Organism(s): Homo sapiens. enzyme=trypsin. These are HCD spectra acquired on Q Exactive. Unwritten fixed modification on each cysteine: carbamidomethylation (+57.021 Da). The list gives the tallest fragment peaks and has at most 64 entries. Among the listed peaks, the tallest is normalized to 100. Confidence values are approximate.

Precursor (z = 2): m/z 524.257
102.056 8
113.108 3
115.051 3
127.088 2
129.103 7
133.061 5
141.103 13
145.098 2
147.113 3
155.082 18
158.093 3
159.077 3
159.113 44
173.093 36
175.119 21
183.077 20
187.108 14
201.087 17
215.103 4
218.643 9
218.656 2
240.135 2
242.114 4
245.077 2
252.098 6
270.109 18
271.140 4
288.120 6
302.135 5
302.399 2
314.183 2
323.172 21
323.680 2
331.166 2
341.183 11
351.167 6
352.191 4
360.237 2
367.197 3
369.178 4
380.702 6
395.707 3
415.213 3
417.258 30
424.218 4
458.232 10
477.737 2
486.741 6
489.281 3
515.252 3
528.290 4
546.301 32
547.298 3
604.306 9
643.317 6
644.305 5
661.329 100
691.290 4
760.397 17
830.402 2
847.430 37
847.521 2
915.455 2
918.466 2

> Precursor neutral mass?
(m/z − 1.00728) × 2 = 1046.499 Da.

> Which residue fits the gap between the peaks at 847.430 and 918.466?
The spacing comes out at 71.036. That corresponds to alanine (A), residue mass 71.037.

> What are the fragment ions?
a1 (102.056), y1-NH3 (158.093), internal-AS (159.077), internal-SV-CO (159.113), a2 (173.093), y1 (175.119), b2-H2O (183.077), internal-SV (187.108), b2 (201.087), internal-VD (215.103), internal-DE (245.077), b3-H2O (270.109), b3 (288.120), internal-SVD (302.135), y4^2 (331.166), b4-H2O (369.178), y5^2 (380.702), y6-H2O^2 (415.213), y2 (417.258), y6^2 (424.218), prec-H2O^2 (515.252), y3-H2O (528.290), y3 (546.301), y4-H2O (643.317), y4-NH3 (644.305), y4 (661.329), y5 (760.397), y6-NH3 (830.402), y6 (847.430), y7 (918.466)

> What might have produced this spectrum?
EASVDEK[GG]R (confidence 0.99)